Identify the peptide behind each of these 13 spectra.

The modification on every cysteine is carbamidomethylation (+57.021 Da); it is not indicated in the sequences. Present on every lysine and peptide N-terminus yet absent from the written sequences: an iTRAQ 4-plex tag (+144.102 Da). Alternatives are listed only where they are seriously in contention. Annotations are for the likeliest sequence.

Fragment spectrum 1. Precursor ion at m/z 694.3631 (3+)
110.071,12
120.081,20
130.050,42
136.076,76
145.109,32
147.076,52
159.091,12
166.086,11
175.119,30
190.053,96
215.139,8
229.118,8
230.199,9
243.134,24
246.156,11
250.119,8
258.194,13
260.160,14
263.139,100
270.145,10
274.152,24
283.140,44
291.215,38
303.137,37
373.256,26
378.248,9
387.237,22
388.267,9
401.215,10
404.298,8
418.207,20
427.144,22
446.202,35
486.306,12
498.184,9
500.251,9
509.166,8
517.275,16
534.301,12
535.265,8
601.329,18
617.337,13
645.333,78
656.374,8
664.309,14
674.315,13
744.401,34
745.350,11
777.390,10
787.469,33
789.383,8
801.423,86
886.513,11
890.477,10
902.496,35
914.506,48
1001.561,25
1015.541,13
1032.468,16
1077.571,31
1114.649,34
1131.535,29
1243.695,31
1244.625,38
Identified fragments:
801.423 → b7
645.333 → b5
136.076 → immonium Y
147.076 → y1
914.506 → b8
283.140 → internal-PAN
130.050 → y1-17
446.202 → internal-YPAN
744.401 → b6
145.109 → cleaved tag
1077.571 → b9
243.134 → y2-17
517.275 → b4
260.160 → y2
674.315 → internal-PANYVE
617.337 → a5
258.194 → b1
886.513 → a8
230.199 → a1
Hits:
  LDSGQVGLYPANYVEAIQ: 99%
Modifications: only the fixed ones | Cleavages seen: 9 of 17 | Residues the ladder does not order: D2-G4, P10-A16

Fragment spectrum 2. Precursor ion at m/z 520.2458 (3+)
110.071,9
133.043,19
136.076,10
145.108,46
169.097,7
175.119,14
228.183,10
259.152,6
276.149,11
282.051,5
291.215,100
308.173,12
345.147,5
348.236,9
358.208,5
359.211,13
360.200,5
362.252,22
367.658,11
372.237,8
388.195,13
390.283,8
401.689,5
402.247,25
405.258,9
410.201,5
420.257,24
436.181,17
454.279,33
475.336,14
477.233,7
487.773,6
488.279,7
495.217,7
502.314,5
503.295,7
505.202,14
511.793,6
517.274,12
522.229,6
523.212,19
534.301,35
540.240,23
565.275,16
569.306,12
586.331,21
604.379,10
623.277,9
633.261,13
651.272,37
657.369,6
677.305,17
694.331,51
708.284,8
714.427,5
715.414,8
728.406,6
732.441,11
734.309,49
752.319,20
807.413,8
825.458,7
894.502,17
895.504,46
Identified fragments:
291.215 → y1
694.331 → y4
734.309 → b5-18
145.108 → cleaved tag
651.272 → b4
534.301 → y3
402.247 → y2-18
420.257 → y2
752.319 → b5
523.212 → b3
133.043 → immonium C(cam)
677.305 → y4-17
436.181 → b2
505.202 → b3-18
633.261 → b4-18
517.274 → y3-17
276.149 → b1
623.277 → a4
807.413 → y5
495.217 → a3
Hits:
  MCSQTLCNEK: 99%
Modifications: only the fixed ones | Cleavages seen: 9 of 9 | Residues the ladder does not order: none

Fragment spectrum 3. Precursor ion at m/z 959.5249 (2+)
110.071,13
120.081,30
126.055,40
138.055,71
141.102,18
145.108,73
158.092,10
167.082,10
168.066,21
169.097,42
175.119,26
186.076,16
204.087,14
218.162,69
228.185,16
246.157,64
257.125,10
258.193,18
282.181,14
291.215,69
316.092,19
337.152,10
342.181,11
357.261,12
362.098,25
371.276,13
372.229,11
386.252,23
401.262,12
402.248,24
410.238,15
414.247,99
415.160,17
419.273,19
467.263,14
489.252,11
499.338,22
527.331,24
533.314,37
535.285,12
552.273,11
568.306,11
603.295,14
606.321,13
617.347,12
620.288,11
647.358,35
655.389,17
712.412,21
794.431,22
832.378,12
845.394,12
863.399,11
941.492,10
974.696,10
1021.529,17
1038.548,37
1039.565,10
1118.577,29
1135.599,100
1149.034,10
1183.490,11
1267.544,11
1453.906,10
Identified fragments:
1135.599 → y8
414.247 → b3
145.108 → cleaved tag
291.215 → y1
218.162 → a1
246.157 → b1
169.097 → internal-PA
1038.548 → y7
533.314 → y3
647.358 → y4
120.081 → immonium F
1118.577 → y8-17
402.248 → y2-17
527.331 → b4
386.252 → a3
499.338 → a4
794.431 → y5
712.412 → b6
419.273 → y2
141.102 → internal-PA-28
1021.529 → y7-17
655.389 → b5
410.238 → internal-PAIQ
467.263 → internal-PAIQG
603.295 → internal-PPFFN
282.181 → internal-PAI
401.262 → y2-18
489.252 → internal-PPFF
568.306 → y8^2+
342.181 → internal-PPF
257.125 → internal-QGA
941.492 → y6
Hits:
  TPAIQGAPPFFNNQK: 99%
Modifications: only the fixed ones | Cleavages seen: 13 of 14 | Residues the ladder does not order: P2-A3

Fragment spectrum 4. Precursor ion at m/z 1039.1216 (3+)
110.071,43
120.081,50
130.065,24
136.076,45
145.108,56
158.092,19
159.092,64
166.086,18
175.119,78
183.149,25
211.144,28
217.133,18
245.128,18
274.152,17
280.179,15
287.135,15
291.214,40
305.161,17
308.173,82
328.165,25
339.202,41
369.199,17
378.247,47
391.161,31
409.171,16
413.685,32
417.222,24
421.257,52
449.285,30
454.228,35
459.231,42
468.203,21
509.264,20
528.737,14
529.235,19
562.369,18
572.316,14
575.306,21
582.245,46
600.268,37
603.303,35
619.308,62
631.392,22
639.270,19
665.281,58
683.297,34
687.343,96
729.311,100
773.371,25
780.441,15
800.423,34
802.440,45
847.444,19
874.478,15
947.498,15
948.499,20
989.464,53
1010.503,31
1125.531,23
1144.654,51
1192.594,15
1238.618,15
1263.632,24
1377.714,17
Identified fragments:
729.311 → b5
175.119 → y1
159.092 → immonium W
145.108 → cleaved tag
120.081 → immonium F
136.076 → immonium Y
110.071 → immonium H
600.268 → b4
413.685 → b6^2+
1010.503 → y8-64
1125.531 → y9-64
158.092 → y1-17
529.235 → b3
847.444 → y7-64
305.161 → y2-17
369.199 → b2
1238.618 → y10-64
528.737 → b8-18^2+
Hits:
  SHCAEPFTEYWTCLDYSNM[+15.9949]QLFR: 90%
Modifications: oxidation on M19 | Cleavages seen: 6 of 22 | Residues the ladder does not order: S1-H2, F7-F22

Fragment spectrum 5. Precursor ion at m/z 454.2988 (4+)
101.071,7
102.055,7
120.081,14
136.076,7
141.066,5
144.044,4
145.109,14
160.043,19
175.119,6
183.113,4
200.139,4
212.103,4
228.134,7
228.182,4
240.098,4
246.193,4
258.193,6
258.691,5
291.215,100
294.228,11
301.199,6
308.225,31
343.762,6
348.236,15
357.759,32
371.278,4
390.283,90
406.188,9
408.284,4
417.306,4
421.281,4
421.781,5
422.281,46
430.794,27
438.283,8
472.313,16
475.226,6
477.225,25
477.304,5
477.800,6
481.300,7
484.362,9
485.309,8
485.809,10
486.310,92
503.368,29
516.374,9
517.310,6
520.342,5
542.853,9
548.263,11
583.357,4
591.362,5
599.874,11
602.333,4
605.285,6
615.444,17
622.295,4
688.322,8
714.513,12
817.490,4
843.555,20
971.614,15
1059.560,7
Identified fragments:
291.215 → y1
486.310 → b6^2+
390.283 → y2
422.281 → b5^2+
357.759 → b4^2+
308.225 → b3^2+
503.368 → y3
843.555 → b5
615.444 → b3
971.614 → b6
145.109 → cleaved tag
714.513 → b4
599.874 → b8^2+
542.853 → b7^2+
516.374 → b2
102.055 → immonium E
228.134 → internal-LN
101.071 → immonium Q
477.800 → b6-17^2+
258.691 → b2^2+
477.304 → b6-18^2+
591.362 → b8-17^2+
200.139 → internal-LN-28
417.306 → b1
Hits:
  KVVVEQLNLLVK: 99%
Modifications: only the fixed ones | Cleavages seen: 11 of 11 | Residues the ladder does not order: none

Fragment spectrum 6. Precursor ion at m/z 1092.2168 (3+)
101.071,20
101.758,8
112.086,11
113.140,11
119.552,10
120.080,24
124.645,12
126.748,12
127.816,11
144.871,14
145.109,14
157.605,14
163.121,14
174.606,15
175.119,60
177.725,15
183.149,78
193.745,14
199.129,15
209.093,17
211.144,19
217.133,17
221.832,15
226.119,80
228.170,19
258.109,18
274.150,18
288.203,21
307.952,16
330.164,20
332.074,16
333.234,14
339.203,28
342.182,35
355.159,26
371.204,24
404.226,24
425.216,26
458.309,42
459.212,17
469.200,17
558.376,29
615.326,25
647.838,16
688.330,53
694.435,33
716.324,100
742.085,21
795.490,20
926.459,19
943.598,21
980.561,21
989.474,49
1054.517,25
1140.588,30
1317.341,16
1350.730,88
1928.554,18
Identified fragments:
1350.730 → y12
175.119 → y1
989.474 → b8
458.309 → y4
342.182 → internal-PPF
694.435 → y6
1140.588 → y10
339.203 → internal-PIQ
355.159 → internal-PQE
615.326 → b4
371.204 → b2
120.080 → immonium F
288.203 → y2
980.561 → y9
795.490 → y7
101.071 → immonium Q
274.150 → b1
145.109 → cleaved tag
112.086 → immonium R-17
Hits:
  EPPFTSGEPIQPQENEPLCNATHVGILR: 90%
Modifications: only the fixed ones | Cleavages seen: 12 of 27 | Residues the ladder does not order: P3-F4, T5-E8, P9-E16, P17-L18, N20-A21, H23-V24, G25-I26

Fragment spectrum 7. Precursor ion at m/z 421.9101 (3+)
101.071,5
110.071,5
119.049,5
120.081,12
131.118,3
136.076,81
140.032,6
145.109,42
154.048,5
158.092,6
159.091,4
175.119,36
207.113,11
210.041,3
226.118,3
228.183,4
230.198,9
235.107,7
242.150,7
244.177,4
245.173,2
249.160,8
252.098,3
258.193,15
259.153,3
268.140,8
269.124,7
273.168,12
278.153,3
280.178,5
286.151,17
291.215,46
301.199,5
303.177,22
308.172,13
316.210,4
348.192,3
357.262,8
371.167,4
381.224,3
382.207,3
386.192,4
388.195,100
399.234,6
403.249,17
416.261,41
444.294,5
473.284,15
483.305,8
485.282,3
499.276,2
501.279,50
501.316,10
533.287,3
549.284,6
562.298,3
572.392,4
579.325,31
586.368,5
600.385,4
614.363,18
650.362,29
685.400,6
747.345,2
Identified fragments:
388.195 → b2
136.076 → immonium Y
501.279 → b3
145.109 → cleaved tag
416.261 → y3
175.119 → y1
579.325 → y4
650.362 → y5
303.177 → y2
614.363 → b4
286.151 → y2-17
473.284 → a3
273.168 → b1
207.113 → internal-AY-28
235.107 → internal-AY
242.150 → internal-LQ
399.234 → y3-17
685.400 → b5
158.092 → y1-17
101.071 → immonium Q
586.368 → a4
371.167 → b2-17
348.192 → internal-LAY
562.298 → y4-17
245.173 → a1
Hits:
  QDLLAYLQR: 99%
Modifications: only the fixed ones | Cleavages seen: 8 of 8 | Residues the ladder does not order: none

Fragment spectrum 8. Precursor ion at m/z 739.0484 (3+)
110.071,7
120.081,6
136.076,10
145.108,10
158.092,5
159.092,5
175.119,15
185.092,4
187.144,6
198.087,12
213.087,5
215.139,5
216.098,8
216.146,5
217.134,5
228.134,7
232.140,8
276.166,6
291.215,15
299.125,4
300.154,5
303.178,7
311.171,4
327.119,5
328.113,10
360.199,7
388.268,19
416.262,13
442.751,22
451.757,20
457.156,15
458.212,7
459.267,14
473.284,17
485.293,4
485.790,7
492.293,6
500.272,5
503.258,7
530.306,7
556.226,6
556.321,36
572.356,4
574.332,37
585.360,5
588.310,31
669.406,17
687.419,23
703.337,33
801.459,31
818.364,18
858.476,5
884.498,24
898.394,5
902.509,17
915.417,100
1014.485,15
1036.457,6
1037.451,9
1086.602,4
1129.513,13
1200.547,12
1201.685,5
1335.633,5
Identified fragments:
915.417 → y8
574.332 → b5
556.321 → b5-18
703.337 → y6
588.310 → y5
801.459 → b7
884.498 → b8-18
687.419 → b6
388.268 → a3
818.364 → y7
669.406 → b6-18
902.509 → b8
473.284 → b4
1014.485 → y9
457.156 → internal-PDDE
175.119 → y1
459.267 → y4
1129.513 → y10
416.262 → b3
1200.547 → y11
198.087 → internal-NT-18
145.108 → cleaved tag
328.113 → internal-PDD
216.098 → internal-NT
232.140 → y2
360.199 → y3
228.134 → internal-LN
303.178 → b2
458.212 → y8^2+
187.144 → internal-TL-28
556.226 → internal-PDDEV
300.154 → internal-LAD
213.087 → internal-PD
898.394 → y8-17
215.139 → internal-TL
158.092 → y1-17
216.146 → b1
185.092 → internal-PD-28
Hits:
  ASLGTLNTLADVPDDEVQGR: 99%
Modifications: only the fixed ones | Cleavages seen: 19 of 19 | Residues the ladder does not order: none

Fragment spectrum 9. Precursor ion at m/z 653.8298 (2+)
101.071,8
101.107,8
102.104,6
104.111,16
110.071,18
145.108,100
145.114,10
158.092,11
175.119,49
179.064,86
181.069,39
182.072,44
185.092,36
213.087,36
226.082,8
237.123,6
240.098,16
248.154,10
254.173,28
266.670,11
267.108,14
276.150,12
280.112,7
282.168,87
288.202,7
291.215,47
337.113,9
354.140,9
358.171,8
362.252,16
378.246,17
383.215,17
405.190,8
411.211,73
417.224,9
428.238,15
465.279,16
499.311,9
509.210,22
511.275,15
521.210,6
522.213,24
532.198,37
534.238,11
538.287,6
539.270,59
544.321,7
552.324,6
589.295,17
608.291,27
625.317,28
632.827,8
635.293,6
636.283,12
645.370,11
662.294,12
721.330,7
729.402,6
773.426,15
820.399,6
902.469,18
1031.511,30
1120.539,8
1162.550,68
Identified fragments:
145.108 → cleaved tag
175.119 → y1
1031.511 → y8
902.469 → y7
773.426 → y6
276.150 → b1
662.294 → b4
534.238 → b3
645.370 → y5
158.092 → y1-17
248.154 → a1
405.190 → b2
101.071 → immonium Q
288.202 → y2
544.321 → y4
Hits:
  MEEQTQQIR: 90%
Modifications: only the fixed ones | Cleavages seen: 7 of 8 | Residues the ladder does not order: none

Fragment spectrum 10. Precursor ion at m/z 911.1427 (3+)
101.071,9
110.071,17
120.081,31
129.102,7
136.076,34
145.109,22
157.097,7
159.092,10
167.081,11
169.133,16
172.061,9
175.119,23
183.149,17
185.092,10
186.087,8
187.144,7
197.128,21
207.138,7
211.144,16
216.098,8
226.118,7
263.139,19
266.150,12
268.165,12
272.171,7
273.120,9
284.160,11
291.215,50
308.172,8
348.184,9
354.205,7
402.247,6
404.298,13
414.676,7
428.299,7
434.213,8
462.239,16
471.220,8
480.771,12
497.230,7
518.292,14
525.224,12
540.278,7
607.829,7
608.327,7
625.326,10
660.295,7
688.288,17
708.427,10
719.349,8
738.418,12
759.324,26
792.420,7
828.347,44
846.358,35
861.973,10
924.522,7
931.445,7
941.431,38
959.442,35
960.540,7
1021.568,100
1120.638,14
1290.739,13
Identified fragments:
1021.568 → y9
828.347 → b6-18
941.431 → b7-18
846.358 → b6
959.442 → b7
136.076 → immonium Y
759.324 → b5
175.119 → y1
145.109 → cleaved tag
197.128 → internal-PV
183.149 → internal-LP-28
688.288 → b4
211.144 → internal-LP
169.133 → internal-PV-28
1120.638 → y10
1290.739 → y12
266.150 → internal-VPS-18
738.418 → y6
268.165 → internal-PVA
525.224 → b3
284.160 → internal-VPS
167.081 → internal-PS-18
625.326 → y5
185.092 → internal-PS
101.071 → immonium Q
273.120 → internal-SQG
216.098 → internal-SQ
186.087 → internal-QG
308.172 → b1
924.522 → y8
660.295 → a4
497.230 → a3
157.097 → internal-PS-28
931.445 → a7
540.278 → internal-PVASQG
Hits:
  YGCYASLPVASQGLVPSVLSSYIR: 99%
Modifications: only the fixed ones | Cleavages seen: 13 of 23 | Residues the ladder does not order: G2-C3, P8-Q12, G13-L14, S17-V18, S20-I23

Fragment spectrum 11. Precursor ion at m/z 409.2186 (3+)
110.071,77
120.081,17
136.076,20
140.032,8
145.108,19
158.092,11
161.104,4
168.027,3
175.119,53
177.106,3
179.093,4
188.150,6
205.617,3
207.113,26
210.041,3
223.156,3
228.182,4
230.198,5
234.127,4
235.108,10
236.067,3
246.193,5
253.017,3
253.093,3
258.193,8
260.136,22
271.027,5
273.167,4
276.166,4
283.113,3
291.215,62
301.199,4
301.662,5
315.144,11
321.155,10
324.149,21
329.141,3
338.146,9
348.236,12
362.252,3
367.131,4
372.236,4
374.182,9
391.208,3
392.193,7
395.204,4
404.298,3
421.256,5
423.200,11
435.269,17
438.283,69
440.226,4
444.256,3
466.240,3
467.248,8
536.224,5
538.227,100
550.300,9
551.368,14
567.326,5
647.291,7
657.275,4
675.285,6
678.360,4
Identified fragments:
538.227 → b3
110.071 → immonium H
438.283 → y2
291.215 → y1
260.136 → b1
136.076 → immonium Y
145.108 → cleaved tag
120.081 → immonium F
551.368 → y3
423.200 → b2
338.146 → b4^2+
647.291 → a4
675.285 → b4
421.256 → y2-17
657.275 → b4-18
395.204 → a2
253.093 → internal-DH
329.141 → b4-18^2+
Hits:
  DYDHLFK: 99%
Modifications: only the fixed ones | Cleavages seen: 6 of 6 | Residues the ladder does not order: none

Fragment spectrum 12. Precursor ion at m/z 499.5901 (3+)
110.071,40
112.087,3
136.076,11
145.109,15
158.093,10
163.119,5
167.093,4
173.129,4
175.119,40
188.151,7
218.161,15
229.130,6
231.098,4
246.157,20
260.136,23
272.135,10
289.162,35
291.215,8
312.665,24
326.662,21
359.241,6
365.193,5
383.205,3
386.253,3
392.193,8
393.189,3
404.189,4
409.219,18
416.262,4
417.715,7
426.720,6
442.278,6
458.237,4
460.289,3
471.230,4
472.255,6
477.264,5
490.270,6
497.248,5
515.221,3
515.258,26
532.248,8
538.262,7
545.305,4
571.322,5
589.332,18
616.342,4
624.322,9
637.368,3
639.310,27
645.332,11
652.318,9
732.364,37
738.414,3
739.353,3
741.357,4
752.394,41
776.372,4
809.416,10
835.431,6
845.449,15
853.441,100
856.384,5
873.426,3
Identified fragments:
175.119 → y1
110.071 → immonium H
732.364 → y6
289.162 → y2
515.258 → b4
260.136 → b1
326.662 → b5^2+
409.219 → internal-TGHL
145.109 → cleaved tag
845.449 → y7
645.332 → y5
158.093 → y1-17
272.135 → y2-17
624.322 → a5
652.318 → b5
532.248 → y4
417.715 → b7-18^2+
426.720 → b7^2+
497.248 → b4-18
458.237 → b3
404.189 → y3
112.087 → immonium R-17
393.189 → internal-PTGH
383.205 → b6^2+
515.221 → y4-17
Hits:
  DPTGHLSLQDNR: 99%
Modifications: only the fixed ones | Cleavages seen: 10 of 11 | Residues the ladder does not order: P2-T3

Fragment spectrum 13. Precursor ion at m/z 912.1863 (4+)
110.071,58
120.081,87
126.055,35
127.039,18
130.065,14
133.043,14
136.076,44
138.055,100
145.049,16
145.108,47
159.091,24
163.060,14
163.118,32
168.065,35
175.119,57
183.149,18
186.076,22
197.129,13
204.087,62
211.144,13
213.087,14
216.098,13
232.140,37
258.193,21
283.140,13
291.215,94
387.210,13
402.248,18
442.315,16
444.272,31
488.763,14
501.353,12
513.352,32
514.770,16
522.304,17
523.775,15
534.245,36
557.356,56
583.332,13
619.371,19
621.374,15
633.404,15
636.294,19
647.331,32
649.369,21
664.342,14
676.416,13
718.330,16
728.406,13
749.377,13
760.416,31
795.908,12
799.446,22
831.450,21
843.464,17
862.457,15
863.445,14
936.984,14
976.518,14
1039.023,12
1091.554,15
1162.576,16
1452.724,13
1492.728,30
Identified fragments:
120.081 → immonium F
110.071 → immonium H
175.119 → y1
145.108 → cleaved tag
136.076 → immonium Y
534.245 → b3
647.331 → b4
760.416 → b5
1492.728 → y13
831.450 → b6
636.294 → y6
862.457 → y8
133.043 → immonium C(cam)
387.210 → b2
216.098 → y4-17^2+
749.377 → y7
583.332 → b4-64
Hits:
  NQM[+15.9949]ILANTLFQCVCYHPEEFQIITSGTDR: 90%
Modifications: oxidation on M3 | Cleavages seen: 10 of 28 | Residues the ladder does not order: N1-Q2, N7-H16, P17-Q21, T24-D28

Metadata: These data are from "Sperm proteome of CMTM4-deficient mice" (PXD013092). In terms of species, the sample is from Mus musculus. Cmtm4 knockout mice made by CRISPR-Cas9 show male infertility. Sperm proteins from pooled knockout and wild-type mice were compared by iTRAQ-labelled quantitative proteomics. Sample details: material: sperm; itraq mix: Cmtm4 knockout and wild type. Protease: trypsin. Instrument = Q Exactive.